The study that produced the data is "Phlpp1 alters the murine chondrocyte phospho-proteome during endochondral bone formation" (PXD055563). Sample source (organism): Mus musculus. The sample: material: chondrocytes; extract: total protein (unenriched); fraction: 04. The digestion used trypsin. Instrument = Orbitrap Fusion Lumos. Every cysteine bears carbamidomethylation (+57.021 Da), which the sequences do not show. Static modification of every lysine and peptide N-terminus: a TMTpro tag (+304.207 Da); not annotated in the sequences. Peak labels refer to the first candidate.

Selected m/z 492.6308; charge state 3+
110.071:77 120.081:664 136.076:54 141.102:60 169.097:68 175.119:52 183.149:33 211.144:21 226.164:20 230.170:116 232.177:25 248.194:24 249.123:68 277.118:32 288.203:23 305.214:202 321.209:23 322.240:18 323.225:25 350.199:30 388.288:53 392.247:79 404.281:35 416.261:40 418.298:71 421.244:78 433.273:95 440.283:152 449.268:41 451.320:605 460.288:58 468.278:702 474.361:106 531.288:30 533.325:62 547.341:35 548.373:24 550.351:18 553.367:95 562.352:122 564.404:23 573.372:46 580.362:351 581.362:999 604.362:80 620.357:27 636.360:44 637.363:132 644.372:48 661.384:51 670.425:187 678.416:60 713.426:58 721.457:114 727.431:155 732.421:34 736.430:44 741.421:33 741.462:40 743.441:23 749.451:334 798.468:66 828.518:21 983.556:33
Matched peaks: y1 451.320, y1 2+ 226.164, y2 580.362, y3 727.431, y4 798.468, b1 468.278, b2 581.362, b3 678.416, b4 749.451, y2-H2O 562.352, a1 440.283, a2 553.367, a4 721.457, internal PA-CO 141.102, internal PA 169.097, internal LP-CO 183.149, internal LP 211.144, internal FE-CO 249.123, internal FE 277.118, F immonium 120.081, Y immonium 136.076, whole tag 305.214
Best match: YLPAFEK 0.99
Monoisotopic mass: 1474.8681 Da | Precursor mass error: +1.7 ppm | Explained intensity: 70% | Backbone bonds with an ion: 6 of 6 | Observed mass: 1474.871 Da | Stretches of unproven order: none